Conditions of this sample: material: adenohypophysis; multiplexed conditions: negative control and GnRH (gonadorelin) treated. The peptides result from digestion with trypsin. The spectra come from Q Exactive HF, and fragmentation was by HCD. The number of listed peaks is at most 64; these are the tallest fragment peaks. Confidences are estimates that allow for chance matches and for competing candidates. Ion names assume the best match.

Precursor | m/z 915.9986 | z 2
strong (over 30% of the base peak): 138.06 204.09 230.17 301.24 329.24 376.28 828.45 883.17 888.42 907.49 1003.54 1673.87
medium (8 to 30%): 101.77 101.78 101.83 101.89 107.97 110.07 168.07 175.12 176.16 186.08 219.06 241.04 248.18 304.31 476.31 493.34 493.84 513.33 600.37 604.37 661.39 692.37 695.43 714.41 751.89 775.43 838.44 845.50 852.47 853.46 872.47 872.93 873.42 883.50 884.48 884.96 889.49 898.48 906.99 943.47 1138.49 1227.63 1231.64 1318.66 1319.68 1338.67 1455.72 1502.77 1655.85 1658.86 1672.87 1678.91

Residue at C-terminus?
Lysine, i.e. K.

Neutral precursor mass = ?
Evaluating 2 × (m/z − 1.00728) gives 1829.983 Da.

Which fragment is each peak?
376.28 is y1 +K(+229.16), 513.33 is y2 +H, 600.37 is y3 +S, 714.41 is y4 +N, 828.45 is y5 +N, 943.47 is y6 +D, 1227.63 is y9 +GNL, 1502.77 is y11 +FQ, 751.89 is y11^2, 329.24 is b1 +(+229.16)-V, 476.31 is b2 +F, 604.37 is b3 +Q, 661.39 is b4 +G, 775.43 is b5 +N, 1003.54 is b7 +LD, 1231.64 is b9 +NN, 1318.66 is b10 +S, 1455.72 is b11 +H, 1338.67 is y10-NH3, 301.24 is a1, 906.99 is prec-H2O^2, 907.49 is prec-NH3^2, 110.07 is imm H, 230.17 is intact tag

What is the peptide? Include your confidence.
(+229.16)-VFQGNLDNNSHK(+229.16)
Match confidence: high

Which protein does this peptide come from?
Lactadherin (Mfge8, P70490), residues 383 to 394.

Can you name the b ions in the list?
b1, b2, b3, b4, b5, b7, b9, b10 and b11.